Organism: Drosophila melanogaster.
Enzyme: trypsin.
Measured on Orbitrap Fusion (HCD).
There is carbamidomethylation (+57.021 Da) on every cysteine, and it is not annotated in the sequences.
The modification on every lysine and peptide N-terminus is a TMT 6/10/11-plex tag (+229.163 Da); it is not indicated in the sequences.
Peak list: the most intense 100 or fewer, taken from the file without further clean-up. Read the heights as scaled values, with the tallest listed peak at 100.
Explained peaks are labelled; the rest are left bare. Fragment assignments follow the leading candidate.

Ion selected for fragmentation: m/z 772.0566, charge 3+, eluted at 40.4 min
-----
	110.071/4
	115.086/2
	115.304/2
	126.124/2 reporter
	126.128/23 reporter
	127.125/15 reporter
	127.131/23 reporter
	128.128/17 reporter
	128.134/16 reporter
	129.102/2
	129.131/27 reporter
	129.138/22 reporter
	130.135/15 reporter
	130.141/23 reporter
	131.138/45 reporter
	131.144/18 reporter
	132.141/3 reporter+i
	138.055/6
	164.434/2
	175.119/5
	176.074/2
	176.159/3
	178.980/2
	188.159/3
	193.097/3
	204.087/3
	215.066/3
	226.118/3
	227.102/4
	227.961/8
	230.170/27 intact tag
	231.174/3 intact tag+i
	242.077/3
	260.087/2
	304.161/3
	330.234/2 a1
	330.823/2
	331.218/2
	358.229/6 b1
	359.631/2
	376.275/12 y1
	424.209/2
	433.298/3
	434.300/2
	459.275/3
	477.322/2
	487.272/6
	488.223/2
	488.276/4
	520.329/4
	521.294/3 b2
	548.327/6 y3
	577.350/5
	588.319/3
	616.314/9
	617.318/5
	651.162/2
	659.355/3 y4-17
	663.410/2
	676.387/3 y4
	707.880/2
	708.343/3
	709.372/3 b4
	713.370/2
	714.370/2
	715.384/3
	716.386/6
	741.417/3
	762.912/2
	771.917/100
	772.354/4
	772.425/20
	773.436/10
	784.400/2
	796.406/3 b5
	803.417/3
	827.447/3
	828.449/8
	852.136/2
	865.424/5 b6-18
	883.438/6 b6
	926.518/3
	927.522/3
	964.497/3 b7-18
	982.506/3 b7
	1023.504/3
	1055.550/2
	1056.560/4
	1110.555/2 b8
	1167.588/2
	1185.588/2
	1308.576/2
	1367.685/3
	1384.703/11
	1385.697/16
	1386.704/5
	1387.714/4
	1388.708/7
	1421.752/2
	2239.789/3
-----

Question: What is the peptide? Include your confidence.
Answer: QYTSSSVQNTSEPQGDK
How sure: secure